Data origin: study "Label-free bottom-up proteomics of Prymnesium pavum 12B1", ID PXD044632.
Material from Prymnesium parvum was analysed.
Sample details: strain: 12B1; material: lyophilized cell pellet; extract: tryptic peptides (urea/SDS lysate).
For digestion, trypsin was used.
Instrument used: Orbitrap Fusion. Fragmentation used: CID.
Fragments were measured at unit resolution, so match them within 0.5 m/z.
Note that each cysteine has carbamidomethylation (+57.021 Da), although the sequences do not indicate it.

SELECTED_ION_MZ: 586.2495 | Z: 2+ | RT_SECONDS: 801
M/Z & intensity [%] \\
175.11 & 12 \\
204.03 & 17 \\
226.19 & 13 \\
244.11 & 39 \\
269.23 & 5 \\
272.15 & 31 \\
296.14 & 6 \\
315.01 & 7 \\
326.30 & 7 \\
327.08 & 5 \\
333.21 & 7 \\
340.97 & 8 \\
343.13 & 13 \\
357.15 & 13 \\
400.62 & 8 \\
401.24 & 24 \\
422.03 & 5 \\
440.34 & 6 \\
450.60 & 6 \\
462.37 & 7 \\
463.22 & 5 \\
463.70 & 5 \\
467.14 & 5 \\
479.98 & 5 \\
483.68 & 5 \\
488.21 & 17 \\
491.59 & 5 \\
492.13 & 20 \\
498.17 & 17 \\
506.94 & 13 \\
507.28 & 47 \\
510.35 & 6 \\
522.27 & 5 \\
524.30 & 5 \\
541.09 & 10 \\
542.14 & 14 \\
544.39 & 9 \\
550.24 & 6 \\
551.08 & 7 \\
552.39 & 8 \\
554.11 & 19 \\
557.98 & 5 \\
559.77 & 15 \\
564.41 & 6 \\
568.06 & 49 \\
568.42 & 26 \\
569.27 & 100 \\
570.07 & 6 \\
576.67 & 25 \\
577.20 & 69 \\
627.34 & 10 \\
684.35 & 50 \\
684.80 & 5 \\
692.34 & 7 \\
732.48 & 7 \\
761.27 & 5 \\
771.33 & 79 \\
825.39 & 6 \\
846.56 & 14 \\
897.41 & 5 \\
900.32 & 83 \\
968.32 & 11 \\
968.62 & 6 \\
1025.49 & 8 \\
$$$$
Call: SAIESGM[Oxidation]M[Oxidation]EGK
Estimated confidence: 99%
Monoisotopic mass: 1170.4897 Da
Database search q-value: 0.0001
Order taken from the database: S1-A2
Interpreted peaks: 204.03 [y2], 244.11 [a3], 272.15 [b3], 333.21 [y3], 343.13 [y6++], 401.24 [b4], 488.21 [b5], 498.17 [y9-H2O++], 507.28 [y9++], 577.20 [precursor-H2O++], 627.34 [y5], 684.35 [y6], 692.34 [b7], 771.33 [y7], 900.32 [y8], 968.32 [b9], 1025.49 [b10]